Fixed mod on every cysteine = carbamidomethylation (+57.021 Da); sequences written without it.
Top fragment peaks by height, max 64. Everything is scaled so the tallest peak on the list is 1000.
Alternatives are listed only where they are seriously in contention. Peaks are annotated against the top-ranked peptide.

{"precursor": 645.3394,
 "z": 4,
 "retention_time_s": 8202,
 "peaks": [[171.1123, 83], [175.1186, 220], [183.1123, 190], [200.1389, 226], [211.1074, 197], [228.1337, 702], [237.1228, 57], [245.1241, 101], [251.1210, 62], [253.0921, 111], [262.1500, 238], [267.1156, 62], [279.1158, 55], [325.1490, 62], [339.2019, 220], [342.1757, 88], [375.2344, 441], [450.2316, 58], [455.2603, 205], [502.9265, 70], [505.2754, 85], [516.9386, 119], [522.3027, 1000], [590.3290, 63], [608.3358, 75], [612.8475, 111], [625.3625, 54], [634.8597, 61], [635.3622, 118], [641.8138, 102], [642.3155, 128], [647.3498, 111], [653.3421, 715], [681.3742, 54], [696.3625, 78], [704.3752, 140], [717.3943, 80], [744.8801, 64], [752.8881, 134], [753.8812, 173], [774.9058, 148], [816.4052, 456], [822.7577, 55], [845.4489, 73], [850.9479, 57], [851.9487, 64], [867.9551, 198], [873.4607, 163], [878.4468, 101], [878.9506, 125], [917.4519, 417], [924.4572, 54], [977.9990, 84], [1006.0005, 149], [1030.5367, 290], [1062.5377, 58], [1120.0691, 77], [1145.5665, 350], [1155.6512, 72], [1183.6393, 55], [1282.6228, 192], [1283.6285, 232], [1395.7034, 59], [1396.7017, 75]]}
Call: no peptide assigned
Precursor neutral mass: 2577.328 Da

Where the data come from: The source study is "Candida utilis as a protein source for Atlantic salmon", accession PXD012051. The biological source of the sample is Salmo salar. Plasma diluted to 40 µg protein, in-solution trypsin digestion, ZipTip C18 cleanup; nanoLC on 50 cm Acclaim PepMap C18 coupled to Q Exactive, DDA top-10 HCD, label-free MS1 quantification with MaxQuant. Experimental condition: material: blood plasma. Proteins were cut into peptides with trypsin. Instrument | Q Exactive.